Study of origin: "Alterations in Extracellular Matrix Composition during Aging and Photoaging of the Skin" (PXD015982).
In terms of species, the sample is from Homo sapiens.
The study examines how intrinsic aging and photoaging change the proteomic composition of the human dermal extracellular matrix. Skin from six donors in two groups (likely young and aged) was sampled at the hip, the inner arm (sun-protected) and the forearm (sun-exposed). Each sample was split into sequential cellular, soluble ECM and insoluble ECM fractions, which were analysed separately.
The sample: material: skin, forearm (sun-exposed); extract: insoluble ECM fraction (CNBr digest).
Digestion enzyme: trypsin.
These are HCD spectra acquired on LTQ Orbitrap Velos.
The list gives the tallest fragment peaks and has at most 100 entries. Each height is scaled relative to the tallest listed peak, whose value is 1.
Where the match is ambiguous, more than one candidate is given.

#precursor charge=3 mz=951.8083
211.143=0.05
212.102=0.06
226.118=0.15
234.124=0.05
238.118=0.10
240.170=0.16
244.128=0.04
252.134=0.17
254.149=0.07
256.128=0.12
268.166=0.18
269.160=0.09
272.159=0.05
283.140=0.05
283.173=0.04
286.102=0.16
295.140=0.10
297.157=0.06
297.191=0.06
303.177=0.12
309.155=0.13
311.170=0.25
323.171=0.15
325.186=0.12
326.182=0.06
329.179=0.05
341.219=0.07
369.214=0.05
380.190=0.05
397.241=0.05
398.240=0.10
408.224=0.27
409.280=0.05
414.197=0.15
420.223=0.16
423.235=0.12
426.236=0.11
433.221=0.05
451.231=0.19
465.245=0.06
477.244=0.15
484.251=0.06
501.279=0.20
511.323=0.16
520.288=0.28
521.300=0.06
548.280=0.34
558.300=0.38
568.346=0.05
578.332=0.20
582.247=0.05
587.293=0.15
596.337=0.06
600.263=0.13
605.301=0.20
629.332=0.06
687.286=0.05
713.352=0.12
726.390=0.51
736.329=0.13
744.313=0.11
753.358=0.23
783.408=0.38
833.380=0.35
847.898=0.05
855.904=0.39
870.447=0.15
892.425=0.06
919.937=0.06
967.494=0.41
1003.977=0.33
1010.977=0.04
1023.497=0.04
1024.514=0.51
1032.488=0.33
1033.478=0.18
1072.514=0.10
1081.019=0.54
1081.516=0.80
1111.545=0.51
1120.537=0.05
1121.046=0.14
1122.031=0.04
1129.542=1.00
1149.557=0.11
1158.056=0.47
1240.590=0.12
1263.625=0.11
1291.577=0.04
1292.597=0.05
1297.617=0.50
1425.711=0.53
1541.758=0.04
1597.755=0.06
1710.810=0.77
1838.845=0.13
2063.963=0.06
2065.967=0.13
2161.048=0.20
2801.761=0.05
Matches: {"GLTGPIGPPGPAGAP[Oxidation]GDKGESGPSGPAGPTGAR": "90%"}
Formula: C121H193N37O43
Monoisotopic mass: 2852.4053 Da
Matched intensity: 78%
Cleavages seen: 24 of 32
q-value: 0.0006
Protein: Collagen alpha-1(I) chain (COL1A1, P02452)
Neutral mass: 2852.403 Da
Stretches of unproven order: G1-T3, P11-A12, G13-A14, G16-D17, P29-T30, G31-R33
Marked peaks: 211.143 internal PI | 226.118 internal GPA | 238.118 internal TGP-H2O | 244.128 internal DK | 252.134 internal GPP | 254.149 b3-H2O | 256.128 internal TGP | 268.166 internal GPI | 272.159 b3 | 283.140 internal GPAG | 286.102 internal P[Oxidation]GD | 297.157 internal PAGA | 303.177 y3 | 309.155 internal GPPG | 311.170 b4-H2O | 323.171 internal PGPA | 325.186 internal GPIG | 329.179 b4 | 369.214 internal LTGP | 380.190 internal PGPAG | 398.240 a5 | 408.224 b5-H2O | 414.197 internal P[Oxidation]GDK | 420.223 internal PPGPA | 426.236 b5 | 451.231 internal PGPAGA | 477.244 internal PPGPAG | 484.251 y11²⁺ | 501.279 y5 | 521.300 b6-H2O | 558.300 y6 | 568.346 a7 | 578.332 b7-H2O | 596.337 b7 | 600.263 internal P[Oxidation]GDKGE | 629.332 y7 | 713.352 y16²⁺ | 726.390 y8 | 783.408 y9 | 855.904 y19²⁺ | 870.447 y10 | 919.937 y21²⁺ | 967.494 y11 | 1003.977 y23²⁺ | 1023.497 y24-H2O²⁺ | 1024.514 y12 | 1032.488 y24²⁺ | 1072.514 y25-NH3²⁺ | 1081.019 y25²⁺ | 1081.516 y25²⁺ M+1 | 1111.545 y13 | 1120.537 y26-H2O²⁺ | 1121.046 y26-NH3²⁺ | 1129.542 y26²⁺ | 1149.557 y27-NH3²⁺ | 1158.056 y27²⁺ | 1240.590 y14 | 1297.617 y15 | 1425.711 y16 | 1597.755 y18 | 1710.810 y19 | 1838.845 y21 | 2063.963 y24 | 2161.048 y25